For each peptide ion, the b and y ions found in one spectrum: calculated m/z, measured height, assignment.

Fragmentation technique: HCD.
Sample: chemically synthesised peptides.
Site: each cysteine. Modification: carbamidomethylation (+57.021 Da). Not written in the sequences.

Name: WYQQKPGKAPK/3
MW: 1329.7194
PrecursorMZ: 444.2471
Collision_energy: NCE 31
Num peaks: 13
147.113 18 y1
244.166 49 y2
299.190 31 y6^2+
315.203 12 y3
350.150 8 b2
444.722 20 b7^2+
478.208 7 b3
491.296 17 y9^2+
500.319 11 y5
572.827 100 y10^2+
597.372 96 y6
725.467 12 y7
853.525 13 y8

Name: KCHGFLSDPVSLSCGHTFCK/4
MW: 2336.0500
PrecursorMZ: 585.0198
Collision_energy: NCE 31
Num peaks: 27
147.113 26 y1
242.110 4 b4^2+
307.143 12 y2
315.644 12 b5^2+
372.187 45 b6^2+
415.703 17 b7^2+
426.192 6 b3
454.212 12 y3
464.885 70 y12^3+
473.216 82 b8^2+
483.213 6 b4
498.705 24 y8^2+
521.742 12 b9^2+
555.247 26 y9^2+
555.260 26 y4
571.277 20 b10^2+
598.763 100 y10^2+
630.282 25 b5
648.297 25 y11^2+
696.824 89 y12^2+
749.340 11 y6
754.337 11 y13^2+
797.853 14 y14^2+
830.398 9 b7
945.425 30 b8
996.403 25 y8
1196.519 21 y10

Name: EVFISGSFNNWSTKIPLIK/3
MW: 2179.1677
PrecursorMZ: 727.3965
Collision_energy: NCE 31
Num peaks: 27
147.113 18 y1
229.118 62 b2
260.197 22 y2
373.281 4 y3
376.187 36 b3
450.300 1 y8^2+
470.334 96 y4
489.271 4 b4
543.340 1 y9^2+
576.303 1 b5
583.418 11 y5
600.361 2 y10^2+
657.382 8 y11^2+
711.513 5 y6
730.917 9 y12^2+
774.433 13 y13^2+
802.943 31 y14^2+
812.560 7 y7
846.459 100 y15^2+
867.425 1 b8
899.592 23 y8
903.001 21 y16^2+
976.536 17 y17^2+
1085.672 9 y9
1199.715 5 y10
1313.758 4 y11
1460.826 1 y12